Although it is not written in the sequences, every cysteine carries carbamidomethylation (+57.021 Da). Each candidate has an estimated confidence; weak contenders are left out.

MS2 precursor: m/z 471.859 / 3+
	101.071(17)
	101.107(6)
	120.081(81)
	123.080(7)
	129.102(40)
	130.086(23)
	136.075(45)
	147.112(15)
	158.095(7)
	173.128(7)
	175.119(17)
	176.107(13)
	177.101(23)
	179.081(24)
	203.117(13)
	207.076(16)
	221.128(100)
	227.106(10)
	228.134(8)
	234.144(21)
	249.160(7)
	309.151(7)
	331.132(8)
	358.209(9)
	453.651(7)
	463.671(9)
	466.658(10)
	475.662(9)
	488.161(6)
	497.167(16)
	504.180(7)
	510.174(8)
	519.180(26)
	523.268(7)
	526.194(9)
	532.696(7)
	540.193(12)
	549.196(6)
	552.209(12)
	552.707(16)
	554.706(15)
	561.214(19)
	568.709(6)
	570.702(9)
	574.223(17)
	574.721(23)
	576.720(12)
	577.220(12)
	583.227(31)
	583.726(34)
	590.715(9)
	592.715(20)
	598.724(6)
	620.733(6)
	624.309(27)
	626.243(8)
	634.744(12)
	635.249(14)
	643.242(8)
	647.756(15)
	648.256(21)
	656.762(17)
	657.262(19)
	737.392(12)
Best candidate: TFTCTAAYPESK + a calcium ion in place of two protons (+37.947 Da) (site open) (highly likely)
Species: Homo sapiens
Peaks accounted for: 101.11 [imm K], 120.08 [imm F], 129.10 [y1-H2O], 130.09 [y1-NH3], 136.08 [imm Y], 147.11 [y1], 221.13 [a2], 234.14 [y2], 331.13 [y5++], 574.22 [y10-H2O++], 574.72 [y10-H2O++ isotope], 583.23 [y10++], 583.73 [y10++ isotope], 643.24 [y5-H2O], 647.76 [y11-H2O++], 648.26 [y11-H2O++ isotope], 656.76 [y11++], 657.26 [y11++ isotope]

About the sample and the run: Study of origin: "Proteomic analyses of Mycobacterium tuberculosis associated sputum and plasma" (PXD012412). Species listed for the study: Mycobacterium tuberculosis and Homo sapiens. Conditions of this sample: material: blood plasma; extract: FASP tryptic digest. The protease used was trypsin. Spectra were acquired by HCD fragmentation; the instrument was Q Exactive.